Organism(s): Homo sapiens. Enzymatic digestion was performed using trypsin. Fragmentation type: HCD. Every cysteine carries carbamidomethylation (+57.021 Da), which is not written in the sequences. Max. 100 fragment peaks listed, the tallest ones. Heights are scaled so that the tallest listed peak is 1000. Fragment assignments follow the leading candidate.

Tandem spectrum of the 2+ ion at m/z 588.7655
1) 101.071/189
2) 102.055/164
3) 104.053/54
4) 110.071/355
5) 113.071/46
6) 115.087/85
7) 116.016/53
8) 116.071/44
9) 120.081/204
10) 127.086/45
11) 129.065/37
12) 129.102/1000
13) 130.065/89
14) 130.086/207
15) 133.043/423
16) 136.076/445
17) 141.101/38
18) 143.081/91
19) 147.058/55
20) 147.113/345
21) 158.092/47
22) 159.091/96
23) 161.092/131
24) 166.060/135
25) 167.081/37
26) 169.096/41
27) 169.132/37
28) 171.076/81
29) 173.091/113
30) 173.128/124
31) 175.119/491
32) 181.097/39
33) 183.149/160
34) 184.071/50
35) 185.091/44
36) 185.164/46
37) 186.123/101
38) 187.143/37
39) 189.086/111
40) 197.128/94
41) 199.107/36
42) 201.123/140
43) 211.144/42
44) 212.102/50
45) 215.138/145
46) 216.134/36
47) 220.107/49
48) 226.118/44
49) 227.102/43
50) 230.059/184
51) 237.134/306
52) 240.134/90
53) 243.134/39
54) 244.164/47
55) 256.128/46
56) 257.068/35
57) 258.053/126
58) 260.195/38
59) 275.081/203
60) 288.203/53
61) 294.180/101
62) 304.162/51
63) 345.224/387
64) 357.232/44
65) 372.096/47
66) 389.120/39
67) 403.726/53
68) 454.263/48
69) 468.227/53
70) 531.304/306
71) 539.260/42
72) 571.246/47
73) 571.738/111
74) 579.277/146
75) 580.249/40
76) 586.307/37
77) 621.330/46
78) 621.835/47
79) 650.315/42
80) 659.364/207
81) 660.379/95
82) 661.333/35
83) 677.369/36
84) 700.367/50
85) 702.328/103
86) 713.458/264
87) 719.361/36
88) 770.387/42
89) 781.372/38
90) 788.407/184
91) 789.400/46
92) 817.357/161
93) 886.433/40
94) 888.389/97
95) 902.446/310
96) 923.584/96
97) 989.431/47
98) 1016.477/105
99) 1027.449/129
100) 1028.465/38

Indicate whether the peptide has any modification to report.
No.

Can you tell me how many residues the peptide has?
9 residues.

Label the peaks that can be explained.
y1 +R at 175.119, y2 +L at 288.203, y3 +G at 345.224, y4 +W at 531.304, y5 +Q at 659.364, y6 +E at 788.407, y7 +N at 902.446, b2 +CN at 275.081, b3 +N at 389.120, y1-NH3 at 158.092, y6-H2O at 770.387, b2-H2O at 257.068, b2-NH3 at 258.053, b3-NH3 at 372.096, a1 at 133.043, precursor-NH3++ at 580.249, imm. Q at 101.071, imm. E at 102.055, imm. W at 159.091

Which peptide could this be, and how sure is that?
CNNEQWGLR [high, 99%]

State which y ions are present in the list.
y1, y2, y3, y4, y5, y6 and y7.